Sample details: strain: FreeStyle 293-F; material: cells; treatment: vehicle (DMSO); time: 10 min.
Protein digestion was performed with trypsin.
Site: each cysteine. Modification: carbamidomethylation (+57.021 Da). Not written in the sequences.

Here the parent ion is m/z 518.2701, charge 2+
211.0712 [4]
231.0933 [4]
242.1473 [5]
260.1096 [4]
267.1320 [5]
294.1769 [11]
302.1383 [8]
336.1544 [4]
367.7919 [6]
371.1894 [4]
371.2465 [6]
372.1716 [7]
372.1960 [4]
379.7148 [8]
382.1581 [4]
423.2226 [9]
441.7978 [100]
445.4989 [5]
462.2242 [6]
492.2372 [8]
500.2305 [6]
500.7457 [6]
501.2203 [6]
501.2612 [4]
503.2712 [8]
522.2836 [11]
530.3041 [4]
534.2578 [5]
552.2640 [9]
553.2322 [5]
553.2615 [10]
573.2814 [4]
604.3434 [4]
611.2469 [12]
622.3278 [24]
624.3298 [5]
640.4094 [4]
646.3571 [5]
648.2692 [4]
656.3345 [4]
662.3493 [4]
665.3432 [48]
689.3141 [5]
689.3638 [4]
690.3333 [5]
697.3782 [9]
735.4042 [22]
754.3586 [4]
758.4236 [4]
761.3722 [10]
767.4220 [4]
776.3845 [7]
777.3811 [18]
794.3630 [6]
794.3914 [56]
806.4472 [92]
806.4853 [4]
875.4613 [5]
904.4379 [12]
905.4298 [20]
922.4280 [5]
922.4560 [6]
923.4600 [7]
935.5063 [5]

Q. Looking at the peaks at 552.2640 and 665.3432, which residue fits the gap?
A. A residue mass of 113.0841, that of leucine or isoleucine (L/I), matches the observed gap of 113.0792.

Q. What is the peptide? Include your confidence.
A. LQEIEEFK (99%)

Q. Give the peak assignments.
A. 242.1473 (b2), 294.1769 (y2), 371.1894 (b3), 372.1716 (internal EIE), 423.2226 (y3), 500.2305 (internal QEIE), 534.2578 (y4-H2O), 552.2640 (y4), 665.3432 (y5), 776.3845 (y6-H2O), 777.3811 (y6-NH3), 794.3914 (y6), 904.4379 (y7-H2O), 905.4298 (y7-NH3), 922.4560 (y7)

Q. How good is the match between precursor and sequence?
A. The computed m/z is 518.2715; the error is therefore -2.7 ppm.

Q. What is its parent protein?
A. Protein PET100 homolog, mitochondrial (PET100, P0DJ07), residues 47 to 54.

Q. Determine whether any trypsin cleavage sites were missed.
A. Missed sites: 0.